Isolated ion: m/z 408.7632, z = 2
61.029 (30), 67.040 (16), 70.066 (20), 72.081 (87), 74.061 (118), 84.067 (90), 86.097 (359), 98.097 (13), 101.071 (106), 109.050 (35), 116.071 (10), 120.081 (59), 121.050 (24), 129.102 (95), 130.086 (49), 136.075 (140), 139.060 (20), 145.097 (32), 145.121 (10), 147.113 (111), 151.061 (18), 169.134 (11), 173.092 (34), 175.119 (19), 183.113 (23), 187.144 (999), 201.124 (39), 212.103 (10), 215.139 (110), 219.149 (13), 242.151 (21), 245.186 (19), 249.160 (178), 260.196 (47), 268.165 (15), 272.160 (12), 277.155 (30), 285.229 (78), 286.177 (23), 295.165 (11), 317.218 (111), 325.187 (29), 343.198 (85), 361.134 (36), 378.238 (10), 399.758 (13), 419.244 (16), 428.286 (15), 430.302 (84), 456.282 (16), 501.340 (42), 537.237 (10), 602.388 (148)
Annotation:
* 74.06 = a1
* 86.10 = immonium L/I
* 129.10 = y1-H2O
* 130.09 = y1-NH3
* 145.10 = int. TA-CO
* 147.11 = y1
* 173.09 = int. TA
* 187.14 = a2
* 215.14 = b2
* 242.15 = int. ALG
* 260.20 = y2
* 268.17 = int. LTA-H2O
* 286.18 = int. LTA
* 317.22 = y3
* 343.20 = int. TALG
* 399.76 = precursor-H2O 2+
* 430.30 = y4
* 501.34 = y5
* 602.39 = y6
First choice: TLTALGLK
Probability correct: 99%
Also possible: none
Molecular formula: C37H69N9O11; Precursor mass error: +0.2 ppm; Explained intensity: 67%; Backbone bonds with an ion: 6 of 7

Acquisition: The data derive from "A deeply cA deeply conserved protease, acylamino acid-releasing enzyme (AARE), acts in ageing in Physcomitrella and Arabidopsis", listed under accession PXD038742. The study examines the role of acylamino acid-releasing enzymes (AARE), proteases acting on oxidized proteins, in plant ageing in the moss Physcomitrella and in Arabidopsis. Proteomics here covers immunoprecipitations of Citrine-tagged PpAARE isoforms from Physcomitrella protonema to identify the tagged protein and its interaction partners, including other AARE isoforms. Enzyme: trypsin. What were the spectra measured on? Q Exactive.